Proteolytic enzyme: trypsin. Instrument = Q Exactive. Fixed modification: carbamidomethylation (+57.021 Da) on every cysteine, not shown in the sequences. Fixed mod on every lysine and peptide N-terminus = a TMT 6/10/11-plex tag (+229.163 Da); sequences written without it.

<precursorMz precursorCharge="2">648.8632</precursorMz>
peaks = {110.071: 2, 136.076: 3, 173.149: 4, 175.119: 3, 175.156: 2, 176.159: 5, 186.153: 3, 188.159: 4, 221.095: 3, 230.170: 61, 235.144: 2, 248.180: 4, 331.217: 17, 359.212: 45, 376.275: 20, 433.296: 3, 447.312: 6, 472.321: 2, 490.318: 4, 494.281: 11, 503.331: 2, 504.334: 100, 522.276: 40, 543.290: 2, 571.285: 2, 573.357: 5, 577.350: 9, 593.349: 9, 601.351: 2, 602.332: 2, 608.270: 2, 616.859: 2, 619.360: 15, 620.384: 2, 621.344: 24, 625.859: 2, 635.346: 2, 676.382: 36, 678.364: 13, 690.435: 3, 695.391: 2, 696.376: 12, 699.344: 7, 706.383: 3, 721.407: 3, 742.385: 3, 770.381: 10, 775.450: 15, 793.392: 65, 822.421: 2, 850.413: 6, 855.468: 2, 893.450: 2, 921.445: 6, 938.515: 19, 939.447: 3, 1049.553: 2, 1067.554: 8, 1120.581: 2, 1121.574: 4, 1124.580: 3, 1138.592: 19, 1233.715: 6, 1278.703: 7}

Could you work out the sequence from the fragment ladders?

The uncharged mass of the precursor at m/z 648.8632 (2+) is 1295.712 Da.

y series (read from the C-terminus; start 19.018, water plus a proton):
y1 376.275: +357.257 = K(+229.16)
y2 447.312: +71.037 = A
y3 504.334: +57.022 = G
y4 619.360: +115.026 = tentatively D
y5 676.382: +57.022 = G
y6 775.450: +99.068 = V
y7 938.515: +163.065 = Y
Whole peptide (MH+) minus the last y ion: 358.20 = E with the terminal +229.16

With a proton (1.007) as the starting point, the b ladder from the N-terminus reads:
b1 359.212: +358.205 = E with the terminal +229.16
b2 522.276: +163.064 = Y
b3 621.344: +99.068 = V
b4 678.364: +57.020 = G
b5 793.392: +115.028 = tentatively D
b6 850.413: +57.021 = G
b7 921.445: +71.032 = A
Gap between the last b ion and the whole peptide (MH+, less water): 357.26 = K(+229.16)

Sequence with mass gaps: EYVG(115.028 Da)GAK.

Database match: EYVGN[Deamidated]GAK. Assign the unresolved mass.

- N[Deamidated]: calculated 115.027, observed 115.028
The peptide's calculated mass is 1295.713 Da.

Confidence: very high, 99%
Peak annotations: 136.08 Imm-Y; 230.17 tag ion; 331.22 a1; 359.21 b1; 376.28 y1; 447.31 y2; 494.28 a2; 504.33 y3; 522.28 b2; 593.35 a3; 601.35 y4-H2O; 602.33 y4-NH3; 619.36 y4; 621.34 b3; 676.38 y5; 678.36 b4; 775.45 y6; 793.39 b5; 822.42 a6; 850.41 b6; 893.45 a7; 921.45 b7; 938.52 y7